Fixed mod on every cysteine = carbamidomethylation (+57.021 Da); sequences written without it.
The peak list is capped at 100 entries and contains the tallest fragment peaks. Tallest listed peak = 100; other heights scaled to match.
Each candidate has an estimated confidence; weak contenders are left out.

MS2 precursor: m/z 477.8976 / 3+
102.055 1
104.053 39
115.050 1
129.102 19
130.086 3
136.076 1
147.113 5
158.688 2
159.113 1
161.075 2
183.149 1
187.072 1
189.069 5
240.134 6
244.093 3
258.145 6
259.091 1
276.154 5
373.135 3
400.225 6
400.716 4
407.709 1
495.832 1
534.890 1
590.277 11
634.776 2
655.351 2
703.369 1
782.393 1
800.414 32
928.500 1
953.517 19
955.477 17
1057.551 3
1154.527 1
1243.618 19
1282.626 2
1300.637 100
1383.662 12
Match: MGGEEKPIGAGEEK
Posterior probability: 0.99
Alternative assignments: -
Formula: C59H98N16O23S
Mass error: -0.1 ppm
Explained intensity: 76%
Bond coverage: 7 of 13
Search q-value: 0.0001
Organism: Homo sapiens
Residues the ladder does not order: G3-E4, E5-K6, P7-I8, G9-E12
Annotated peaks:
* 102.055 = imm(E)
* 104.053 = imm(M)
* 115.050 = GG internal
* 129.102 = y1-H2O
* 130.086 = y1-NH3
* 147.113 = y1
* 161.075 = a2
* 187.072 = GE internal
* 189.069 = b2
* 244.093 = GGE internal
* 258.145 = y2-H2O
* 259.091 = EE internal
* 276.154 = y2
* 373.135 = GGEE internal
* 590.277 = y6
* 634.776 = b13-NH3++
* 800.414 = y8
* 1057.551 = y10
* 1243.618 = y12
* 1282.626 = y13-H2O
* 1300.637 = y13

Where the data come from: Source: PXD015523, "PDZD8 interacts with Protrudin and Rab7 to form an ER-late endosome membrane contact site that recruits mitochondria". The sample was obtained from Homo sapiens. Proteolysis: trypsin. The spectra were recorded on Q Exactive Plus. These are deconvoluted peaks, so an ion of higher charge, the precursor included, can appear at its 1+ m/z.